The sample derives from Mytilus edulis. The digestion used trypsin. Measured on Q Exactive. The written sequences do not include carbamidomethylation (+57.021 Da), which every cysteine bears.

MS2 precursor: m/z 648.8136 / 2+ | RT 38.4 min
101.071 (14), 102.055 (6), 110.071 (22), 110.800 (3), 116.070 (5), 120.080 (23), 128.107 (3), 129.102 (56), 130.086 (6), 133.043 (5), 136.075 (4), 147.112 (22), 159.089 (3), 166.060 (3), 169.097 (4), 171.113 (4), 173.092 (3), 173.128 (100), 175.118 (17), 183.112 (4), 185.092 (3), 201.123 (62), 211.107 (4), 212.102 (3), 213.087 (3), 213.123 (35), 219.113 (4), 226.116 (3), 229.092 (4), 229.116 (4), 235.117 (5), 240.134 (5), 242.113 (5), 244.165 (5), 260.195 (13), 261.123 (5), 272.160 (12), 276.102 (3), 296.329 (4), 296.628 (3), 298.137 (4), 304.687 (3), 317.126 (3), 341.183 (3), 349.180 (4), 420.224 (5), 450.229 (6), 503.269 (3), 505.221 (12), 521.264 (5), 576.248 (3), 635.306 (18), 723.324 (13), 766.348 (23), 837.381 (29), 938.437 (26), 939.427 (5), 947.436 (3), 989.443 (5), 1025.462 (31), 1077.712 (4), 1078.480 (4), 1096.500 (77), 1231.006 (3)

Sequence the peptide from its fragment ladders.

The precursor m/z of 648.8136 at charge 2+ translates to a neutral mass of 1295.613 Da.

Take water plus a proton (19.018) as the start and read the y series from the C-terminus:
y1 175.118: +156.100 = R
y3 349.180: +174.062 = a mass that would fit S + S
y4 450.229: +101.049 = T
y5 521.264: +71.035 = A
y6 635.306: +114.042 = N
y7 766.348: +131.042 = M
y8 837.381: +71.033 = A
y9 938.437: +101.056 = T
y10 1025.462: +87.025 = S
y11 1096.500: +71.038 = A
Beyond the last y ion, up to the whole peptide (MH+): 200.12 = possibly L/I + S, or T + V (order not shown)

b ions: N-terminus first, starting mass one proton (1.007):
b2 201.123: +200.116 = possibly L/I + S, or T + V (order not shown)
b3 272.160: +71.037 = A

Result: [gap 200.116]ASTAMNAT[gap 174.062]R, incomplete where a mass is shown.

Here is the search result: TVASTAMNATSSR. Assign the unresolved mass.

200.116: TV, 200.116 by calculation
174.062: SS, 174.064 by calculation
The whole peptide comes to 1295.614 Da, against 1295.613 measured.

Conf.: very high, 99%
Annotation:
  173.13 a2
  1096.50 y11
  201.12 b2
  1025.46 y10
  837.38 y8
  938.44 y9
  766.35 y7
  635.31 y6
  175.12 y1
  272.16 b3
  450.23 y4
  244.17 a3
  521.26 y5
  349.18 y3
  171.11 int. VA
  183.11 b2-H2O
  1078.48 y11-H2O
  173.09 int. TA
  317.13 int. AMN
  341.18 b4-H2O